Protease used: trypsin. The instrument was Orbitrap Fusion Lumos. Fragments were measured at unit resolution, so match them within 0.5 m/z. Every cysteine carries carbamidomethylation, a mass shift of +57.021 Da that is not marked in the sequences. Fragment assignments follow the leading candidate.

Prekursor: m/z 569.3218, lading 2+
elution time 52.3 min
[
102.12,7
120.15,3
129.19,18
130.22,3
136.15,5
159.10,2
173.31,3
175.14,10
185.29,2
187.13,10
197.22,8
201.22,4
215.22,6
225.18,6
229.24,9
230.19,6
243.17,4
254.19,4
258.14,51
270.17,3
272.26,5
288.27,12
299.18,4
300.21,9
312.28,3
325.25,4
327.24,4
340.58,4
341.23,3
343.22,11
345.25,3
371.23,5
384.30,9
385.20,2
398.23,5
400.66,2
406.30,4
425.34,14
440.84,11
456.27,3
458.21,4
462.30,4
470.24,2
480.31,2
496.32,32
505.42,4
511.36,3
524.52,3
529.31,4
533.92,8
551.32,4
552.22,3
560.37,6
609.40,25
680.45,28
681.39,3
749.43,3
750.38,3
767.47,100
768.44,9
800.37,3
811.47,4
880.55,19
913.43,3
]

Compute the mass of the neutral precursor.
1136.629 Da, the result of (m/z minus 1.00728) times 2.

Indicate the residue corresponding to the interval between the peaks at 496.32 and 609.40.
The separation is 113.08, consistent with leucine or isoleucine (L/I) at residue mass 113.08.

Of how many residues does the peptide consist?
11 residues.

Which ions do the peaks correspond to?
| m/z | ion |
|---|---|
| 767.47 | y(7)+ |
| 258.14 | b(3)+ |
| 496.32 | y(4)+ |
| 680.45 | y(6)+ |
| 609.40 | y(5)+ |
| 880.55 | y(8)+ |
| 129.19 | b(2)+ |
| 425.34 | y(3)+ |
| 288.27 | y(2)+ |
| 440.84 | y(8)++ |
| 343.22 | a(4)+ |
| 175.14 | y(1)+ |
| 384.30 | y(7)++ |
| 768.44 | y(7)+ 13C |
| 533.92 | y(10)++ |
| 560.37 | parent-H2O++ |
| 371.23 | b(4)+ |
| 529.31 | b(6)+ |
| 458.21 | b(5)+ |
| 270.17 | y(2)-H2O+ |
| 681.39 | y(6)+ 13C |
| 511.36 | b(6)-H2O+ |
| 749.43 | y(7)-H2O+ |

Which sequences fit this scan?
AGEISALAHIR
Chance of being right: 0.99

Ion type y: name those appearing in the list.
y1, y2, y3, y4, y5, y6, y7, y8 and y10.